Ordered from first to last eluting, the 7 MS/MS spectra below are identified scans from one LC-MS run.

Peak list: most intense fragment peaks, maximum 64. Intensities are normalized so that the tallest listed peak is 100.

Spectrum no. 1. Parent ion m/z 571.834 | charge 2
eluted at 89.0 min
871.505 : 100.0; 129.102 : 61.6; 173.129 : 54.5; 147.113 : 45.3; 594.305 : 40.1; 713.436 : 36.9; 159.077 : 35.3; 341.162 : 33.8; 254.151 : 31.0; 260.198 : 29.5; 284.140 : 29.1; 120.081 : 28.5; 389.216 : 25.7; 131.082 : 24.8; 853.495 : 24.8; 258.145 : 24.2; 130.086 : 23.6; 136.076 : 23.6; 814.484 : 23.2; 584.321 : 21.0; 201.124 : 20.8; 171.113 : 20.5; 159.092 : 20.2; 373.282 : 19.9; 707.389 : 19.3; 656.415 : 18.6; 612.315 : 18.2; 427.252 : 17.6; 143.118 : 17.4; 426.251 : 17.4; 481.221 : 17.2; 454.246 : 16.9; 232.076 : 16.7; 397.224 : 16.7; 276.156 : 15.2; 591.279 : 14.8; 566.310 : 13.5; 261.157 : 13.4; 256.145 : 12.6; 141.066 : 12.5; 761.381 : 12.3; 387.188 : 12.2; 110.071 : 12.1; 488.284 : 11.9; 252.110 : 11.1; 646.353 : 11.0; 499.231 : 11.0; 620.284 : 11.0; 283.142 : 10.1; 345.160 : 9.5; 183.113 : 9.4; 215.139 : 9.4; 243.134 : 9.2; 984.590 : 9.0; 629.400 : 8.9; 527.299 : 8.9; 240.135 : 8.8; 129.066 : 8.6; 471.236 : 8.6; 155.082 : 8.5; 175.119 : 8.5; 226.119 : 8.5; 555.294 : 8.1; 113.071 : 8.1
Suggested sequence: ASIGTGPWILK
Confidence: 0.99
Calculated monoisotopic mass: 1141.6495 Da | Intensity explained: 49% | Protein's organism: Fusobacterium nucleatum | Stretches of unproven order: A1-S2, P7-W8
Peak identities:
ion	m/z
y1-H2O	129.102
y1-NH3	130.086
a2	131.082
b2-H2O	141.066
y1	147.113
b2	159.077
W immonium	159.092
int(SIG-H2O)	240.135
b3-H2O	254.151
int(SIG)	258.145
y2	260.198
int(GPW)	341.162
y3	373.282
int(PWI)	397.224
y8-H2O++	427.252
int(GPWI)	454.246
y5	656.415
y6	713.436
y7	814.484
y8-H2O	853.495
y8	871.505
y9	984.590

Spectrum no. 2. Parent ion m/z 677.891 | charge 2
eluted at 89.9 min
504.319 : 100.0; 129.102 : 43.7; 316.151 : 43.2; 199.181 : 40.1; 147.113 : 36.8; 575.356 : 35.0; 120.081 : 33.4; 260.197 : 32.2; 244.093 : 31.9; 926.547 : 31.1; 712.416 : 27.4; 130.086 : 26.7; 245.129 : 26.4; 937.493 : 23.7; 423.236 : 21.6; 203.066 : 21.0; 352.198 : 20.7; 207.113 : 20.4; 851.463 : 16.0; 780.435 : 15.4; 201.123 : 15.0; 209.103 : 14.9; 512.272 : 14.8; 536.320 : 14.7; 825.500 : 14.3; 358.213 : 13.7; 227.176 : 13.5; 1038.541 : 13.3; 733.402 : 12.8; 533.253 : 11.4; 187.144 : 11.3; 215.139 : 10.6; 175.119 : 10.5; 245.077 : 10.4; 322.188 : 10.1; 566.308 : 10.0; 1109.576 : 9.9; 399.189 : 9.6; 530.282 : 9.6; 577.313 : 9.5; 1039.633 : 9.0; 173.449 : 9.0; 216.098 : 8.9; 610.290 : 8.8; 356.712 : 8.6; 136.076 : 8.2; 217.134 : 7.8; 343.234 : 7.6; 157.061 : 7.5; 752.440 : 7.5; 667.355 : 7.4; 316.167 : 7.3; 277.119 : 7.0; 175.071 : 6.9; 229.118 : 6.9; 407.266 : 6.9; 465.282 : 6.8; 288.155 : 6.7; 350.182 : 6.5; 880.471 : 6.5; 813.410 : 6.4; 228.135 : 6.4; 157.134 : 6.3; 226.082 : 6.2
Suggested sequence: SDIITLHAPFIK
Confidence: 0.99
Calculated monoisotopic mass: 1353.7656 Da | Intensity explained: 71% | Protein's organism: Fusobacterium nucleatum | Stretches of unproven order: S1-D2
Peak identities:
ion	m/z
F immonium	120.081
y1-H2O	129.102
y1-NH3	130.086
y1	147.113
a2	175.071
int(IT-CO)	187.144
int(II-CO)	199.181
int(DI-CO)	201.123
b2	203.066
int(HA)	209.103
int(IT)	215.139
int(PF-CO)	217.134
int(II)	227.176
int(DI)	229.118
int(PF)	245.129
y2	260.197
a3	288.155
b3	316.151
int(APF)	316.167
int(LHA)	322.188
int(TLH)	352.198
y6++	356.712
int(PFI)	358.213
y3	407.266
int(TLHA)	423.236
int(ITLH)	465.282
y4	504.319
b5-H2O	512.272
b5	530.282
y5	575.356
y6	712.416
y7	825.500
b8	851.463
y8	926.547
y9	1039.633

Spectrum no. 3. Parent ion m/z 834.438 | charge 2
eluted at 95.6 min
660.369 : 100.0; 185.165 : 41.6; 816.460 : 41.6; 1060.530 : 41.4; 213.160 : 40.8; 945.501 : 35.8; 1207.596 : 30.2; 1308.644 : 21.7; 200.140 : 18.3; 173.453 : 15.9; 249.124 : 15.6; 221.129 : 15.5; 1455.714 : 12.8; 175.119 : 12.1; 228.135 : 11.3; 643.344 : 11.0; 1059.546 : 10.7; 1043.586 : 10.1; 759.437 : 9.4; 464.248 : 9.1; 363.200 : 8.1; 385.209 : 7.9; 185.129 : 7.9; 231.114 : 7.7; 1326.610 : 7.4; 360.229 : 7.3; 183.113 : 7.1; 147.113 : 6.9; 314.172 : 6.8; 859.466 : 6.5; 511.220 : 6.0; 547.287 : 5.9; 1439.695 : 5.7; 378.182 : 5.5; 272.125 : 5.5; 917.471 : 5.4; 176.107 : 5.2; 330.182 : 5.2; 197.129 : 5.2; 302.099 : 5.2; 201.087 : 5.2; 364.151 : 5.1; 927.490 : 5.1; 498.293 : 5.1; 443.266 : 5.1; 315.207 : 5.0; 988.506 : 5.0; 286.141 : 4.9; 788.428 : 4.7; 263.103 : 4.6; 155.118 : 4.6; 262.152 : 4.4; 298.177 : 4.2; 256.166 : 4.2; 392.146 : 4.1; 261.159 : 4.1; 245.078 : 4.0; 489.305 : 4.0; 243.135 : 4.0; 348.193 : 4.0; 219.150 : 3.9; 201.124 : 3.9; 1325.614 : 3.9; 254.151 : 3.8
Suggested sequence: IVFTFDEGVPVTTSR
Confidence: 0.99
Calculated monoisotopic mass: 1666.8566 Da | Intensity explained: 73% | Protein's organism: Fusobacterium nucleatum | Stretches of unproven order: I1-V2, P10-V11
Peak identities:
ion	m/z
y1	175.119
int(VT-H2O)	183.113
a2	185.165
int(VP)	197.129
int(VT)	201.124
b2	213.160
int(FT-CO)	221.129
int(FT-H2O)	231.114
int(DE)	245.078
int(FT)	249.124
int(GVP)	254.151
y2	262.152
int(FD)	263.103
int(EGV)	286.141
int(PVT)	298.177
int(DEG)	302.099
int(VFT-H2O)	330.182
int(VFT)	348.193
b3	360.229
y3	363.200
int(TFD)	364.151
int(FDE)	392.146
b4-H2O	443.266
y4	464.248
int(FTFD)	511.220
y6-NH3	643.344
y6	660.369
y7	759.437
y8	816.460
y9-H2O	927.490
y9	945.501
y10	1060.530
y11	1207.596
y12	1308.644
y13	1455.714

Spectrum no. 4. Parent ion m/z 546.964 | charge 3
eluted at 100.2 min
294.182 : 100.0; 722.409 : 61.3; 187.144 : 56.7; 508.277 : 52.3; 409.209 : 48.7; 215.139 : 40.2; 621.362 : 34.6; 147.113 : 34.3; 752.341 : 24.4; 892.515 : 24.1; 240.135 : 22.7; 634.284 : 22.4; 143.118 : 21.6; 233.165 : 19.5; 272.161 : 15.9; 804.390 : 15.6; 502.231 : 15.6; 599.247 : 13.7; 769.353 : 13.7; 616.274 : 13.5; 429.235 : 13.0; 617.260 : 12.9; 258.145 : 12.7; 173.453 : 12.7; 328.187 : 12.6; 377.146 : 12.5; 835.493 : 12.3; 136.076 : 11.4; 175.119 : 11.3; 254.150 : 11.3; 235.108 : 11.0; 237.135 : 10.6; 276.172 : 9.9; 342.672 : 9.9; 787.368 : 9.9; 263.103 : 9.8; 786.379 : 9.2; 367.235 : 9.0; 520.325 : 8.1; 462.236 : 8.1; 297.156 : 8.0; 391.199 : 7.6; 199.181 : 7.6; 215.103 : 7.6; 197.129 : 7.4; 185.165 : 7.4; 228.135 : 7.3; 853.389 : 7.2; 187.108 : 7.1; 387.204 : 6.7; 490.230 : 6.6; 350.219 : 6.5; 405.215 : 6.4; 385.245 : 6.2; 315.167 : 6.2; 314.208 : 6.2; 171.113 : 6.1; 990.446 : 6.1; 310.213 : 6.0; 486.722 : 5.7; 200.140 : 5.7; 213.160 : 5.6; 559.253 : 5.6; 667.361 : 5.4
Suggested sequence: EKFDNIGITLVDFK
Confidence: 0.99
Calculated monoisotopic mass: 1637.8665 Da | Intensity explained: 79% | Protein's organism: Fusobacterium nucleatum | Stretches of unproven order: E1-K2, D4-N5
Peak identities:
ion	m/z
int(IG-CO)	143.118
y1	147.113
int(IG)	171.113
int(LV-CO)	185.165
int(VD-CO)	187.108
int(IT-CO)	187.144
int(IT-H2O)	197.129
int(NI-CO)	200.140
int(LV)	213.160
int(VD)	215.103
int(IT)	215.139
int(NI)	228.135
int(FD-CO)	235.108
b2-H2O	240.135
int(GIT-H2O)	254.150
b2	258.145
int(FD)	263.103
int(GIT)	272.161
y2-H2O	276.172
y2	294.182
int(TLV)	314.208
int(LVD)	328.187
int(FDN)	377.146
int(IGIT)	385.245
b3-H2O	387.204
y3-H2O	391.199
b3	405.215
y3	409.209
int(TLVD)	429.235
int(FDNI)	490.230
b4-H2O	502.231
y4	508.277
b5-H2O	616.274
b5-NH3	617.260
y5	621.362
b5	634.284
y6	722.409
b7-H2O	786.379
b7-NH3	787.368
b7	804.390
y7	835.493
y8	892.515

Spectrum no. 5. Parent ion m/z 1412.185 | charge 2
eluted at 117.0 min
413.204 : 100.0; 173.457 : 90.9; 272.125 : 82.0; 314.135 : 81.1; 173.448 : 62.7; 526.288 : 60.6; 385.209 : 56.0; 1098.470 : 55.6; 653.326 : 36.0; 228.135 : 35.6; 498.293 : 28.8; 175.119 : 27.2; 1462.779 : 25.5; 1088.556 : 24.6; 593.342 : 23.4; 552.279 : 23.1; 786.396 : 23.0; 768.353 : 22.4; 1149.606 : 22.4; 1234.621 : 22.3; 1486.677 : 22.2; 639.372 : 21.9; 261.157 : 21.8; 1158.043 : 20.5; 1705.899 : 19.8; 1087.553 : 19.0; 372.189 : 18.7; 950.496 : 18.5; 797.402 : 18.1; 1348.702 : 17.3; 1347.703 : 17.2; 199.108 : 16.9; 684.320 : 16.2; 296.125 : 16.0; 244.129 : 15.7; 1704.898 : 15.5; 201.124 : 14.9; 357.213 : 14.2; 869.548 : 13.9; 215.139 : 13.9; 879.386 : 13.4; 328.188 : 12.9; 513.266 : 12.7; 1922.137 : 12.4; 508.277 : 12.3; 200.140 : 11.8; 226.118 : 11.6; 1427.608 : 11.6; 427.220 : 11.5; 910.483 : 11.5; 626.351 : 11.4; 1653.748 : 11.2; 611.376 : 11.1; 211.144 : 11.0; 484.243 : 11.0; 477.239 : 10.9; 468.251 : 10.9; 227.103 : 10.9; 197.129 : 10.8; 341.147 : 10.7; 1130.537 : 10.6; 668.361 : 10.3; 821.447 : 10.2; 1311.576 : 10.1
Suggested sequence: AAEIPTDVILFNIDNVSDQDTYQNK
Confidence: 0.90
Calculated monoisotopic mass: 2822.3610 Da | Intensity explained: 47% | Protein's organism: Fusobacterium nucleatum | Stretches of unproven order: A1-E3, P5-V8, L10-F11, N12-D14, N15-V16, S17-Q19, Y22-Q23, N24-K25
Peak identities:
ion	m/z
a3	244.129
y2	261.157
b3	272.125
int(PTD-H2O)	296.125
int(PTD)	314.135
int(DVI)	328.188
a4	357.213
y3-NH3	372.189
b4	385.209
int(PTDV)	413.204
int(IPTD)	427.220
int(PTDVI)	526.288
y4	552.279
int(PTDVIL)	639.372
y5	653.326
y6	768.353
b8	797.402
y7-NH3	879.386
b9	910.483
y9	1098.470
y11	1311.576
y14	1653.748

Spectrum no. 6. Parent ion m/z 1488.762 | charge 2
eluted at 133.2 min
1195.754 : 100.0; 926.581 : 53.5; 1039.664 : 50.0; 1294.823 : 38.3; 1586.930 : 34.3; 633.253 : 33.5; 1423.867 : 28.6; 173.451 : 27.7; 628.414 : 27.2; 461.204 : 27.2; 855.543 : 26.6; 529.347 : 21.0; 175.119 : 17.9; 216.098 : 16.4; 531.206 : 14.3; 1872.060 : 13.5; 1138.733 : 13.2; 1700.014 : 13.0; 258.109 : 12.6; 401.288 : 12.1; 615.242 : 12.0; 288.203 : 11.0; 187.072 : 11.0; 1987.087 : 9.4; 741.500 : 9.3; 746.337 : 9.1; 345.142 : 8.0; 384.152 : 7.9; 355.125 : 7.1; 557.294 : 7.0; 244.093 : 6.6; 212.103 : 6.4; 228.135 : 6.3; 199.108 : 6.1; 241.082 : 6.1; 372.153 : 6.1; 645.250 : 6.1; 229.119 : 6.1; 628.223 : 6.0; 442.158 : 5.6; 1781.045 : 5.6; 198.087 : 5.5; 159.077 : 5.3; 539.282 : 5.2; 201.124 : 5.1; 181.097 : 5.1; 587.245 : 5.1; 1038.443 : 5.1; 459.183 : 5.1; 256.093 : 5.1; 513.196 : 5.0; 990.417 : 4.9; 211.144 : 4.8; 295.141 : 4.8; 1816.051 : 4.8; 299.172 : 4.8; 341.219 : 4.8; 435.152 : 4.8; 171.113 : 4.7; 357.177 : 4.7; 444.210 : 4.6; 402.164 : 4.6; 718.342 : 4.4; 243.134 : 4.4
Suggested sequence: DASQENPTFDGDIYEVGVIANIVQIIR
Confidence: 0.90
Calculated monoisotopic mass: 2975.4876 Da | Intensity explained: 85% | Protein's organism: Fusobacterium nucleatum | Stretches of unproven order: D1-A2, S3-Q4, P7-F9, G11-D12
Peak identities:
ion	m/z
a2	159.077
int(PT-CO)	171.113
y1	175.119
int(PT-H2O)	181.097
b2	187.072
int(SQ-H2O)	198.087
int(PT)	199.108
int(DI-CO)	201.124
int(NP)	212.103
int(SQ)	216.098
int(NI)	228.135
int(DI)	229.119
int(EN)	244.093
b3-H2O	256.093
int(QE)	258.109
y2	288.203
int(IAN)	299.172
int(IVQ)	341.219
int(SQE)	345.142
int(QEN)	372.153
b4-H2O	384.152
y3	401.288
b4	402.164
int(FDGD)	435.152
int(SQEN)	459.183
int(PTFD)	461.204
b5-H2O	513.196
y4	529.347
b5	531.206
b6-NH3	628.223
y5	628.414
int(PTFDGD)	633.253
b6	645.250
y6	741.500
y7	855.543
y8	926.581
b9	990.417
y9	1039.664
y10	1138.733
y11	1195.754
y12	1294.823
y13	1423.867
y14	1586.930
y15	1700.014
y17	1872.060
y18	1987.087

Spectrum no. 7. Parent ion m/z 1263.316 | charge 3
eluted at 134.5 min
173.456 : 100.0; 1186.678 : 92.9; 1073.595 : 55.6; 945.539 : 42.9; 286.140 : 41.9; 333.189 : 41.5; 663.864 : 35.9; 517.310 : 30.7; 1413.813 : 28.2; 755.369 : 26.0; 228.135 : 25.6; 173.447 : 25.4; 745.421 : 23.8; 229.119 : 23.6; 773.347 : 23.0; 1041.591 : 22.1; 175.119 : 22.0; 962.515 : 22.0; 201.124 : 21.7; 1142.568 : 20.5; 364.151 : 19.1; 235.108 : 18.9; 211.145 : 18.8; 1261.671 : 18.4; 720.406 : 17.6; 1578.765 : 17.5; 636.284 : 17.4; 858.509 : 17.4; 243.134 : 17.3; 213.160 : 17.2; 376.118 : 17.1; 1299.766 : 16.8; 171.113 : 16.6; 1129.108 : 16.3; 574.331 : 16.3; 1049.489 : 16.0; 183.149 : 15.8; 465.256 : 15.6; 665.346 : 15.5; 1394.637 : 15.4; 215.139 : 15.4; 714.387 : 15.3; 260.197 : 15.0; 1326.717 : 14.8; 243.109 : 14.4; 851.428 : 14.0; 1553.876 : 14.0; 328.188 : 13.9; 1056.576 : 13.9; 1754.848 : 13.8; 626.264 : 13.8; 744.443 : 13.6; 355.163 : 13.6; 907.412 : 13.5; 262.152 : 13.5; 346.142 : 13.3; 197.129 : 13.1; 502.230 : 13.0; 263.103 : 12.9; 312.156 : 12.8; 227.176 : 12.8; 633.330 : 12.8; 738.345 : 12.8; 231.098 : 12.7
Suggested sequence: LGANHPIGPLALGDLIGLDVC(cam)LAIMDVLYHETGDSK
Confidence: 0.90
Calculated monoisotopic mass: 3786.9325 Da | Intensity explained: 14% | Protein's organism: Fusobacterium nucleatum | Stretches of unproven order: L1-G2, A3-A11, L12-D14, I16-L22, A23-I24, M25-V27, L28-Y29, E31-K36
Peak identities:
ion	m/z
b2	171.113
y6	636.284
b14++	663.864
b15++	720.406
y7	773.347
b11	1041.591
y9	1049.489
b14	1326.717
y12	1394.637
y14	1578.765

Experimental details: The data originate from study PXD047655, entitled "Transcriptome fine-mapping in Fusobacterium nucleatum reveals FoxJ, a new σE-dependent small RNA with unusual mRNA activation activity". Sample from Fusobacterium nucleatum subsp. nucleatum ATCC 23726. Sample details: strain: ATCC 23726; material: cells; genome: NZ_CP028109.1. The sample was digested using trypsin. For these measurements the instrument was Orbitrap Fusion and fragmentation was done by HCD.